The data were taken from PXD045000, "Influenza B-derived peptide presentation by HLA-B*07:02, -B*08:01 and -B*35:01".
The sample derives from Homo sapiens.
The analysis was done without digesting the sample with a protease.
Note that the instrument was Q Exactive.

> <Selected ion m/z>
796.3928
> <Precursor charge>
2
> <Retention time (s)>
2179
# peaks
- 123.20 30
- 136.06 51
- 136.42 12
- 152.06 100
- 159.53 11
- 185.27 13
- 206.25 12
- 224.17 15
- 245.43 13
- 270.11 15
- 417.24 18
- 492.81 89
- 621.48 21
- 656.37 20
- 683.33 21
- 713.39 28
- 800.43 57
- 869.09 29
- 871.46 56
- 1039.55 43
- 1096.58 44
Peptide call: EPGPDGPAASGPAAIRE
ID confidence: confident
Modifications: none; Chemical formula: C67H106N20O25; Error: +4.6 ppm; Measured neutral mass: 1590.771 Da; Order taken from the database: E1-P2, G3-D5, P7-A8, P12-A14, I15-E17
Fragment assignments:
270.11 → int(GPD)
417.24 → y3
656.37 → y6
683.33 → y15++
713.39 → y7
800.43 → y8
871.46 → y9
1039.55 → y11
1096.58 → y12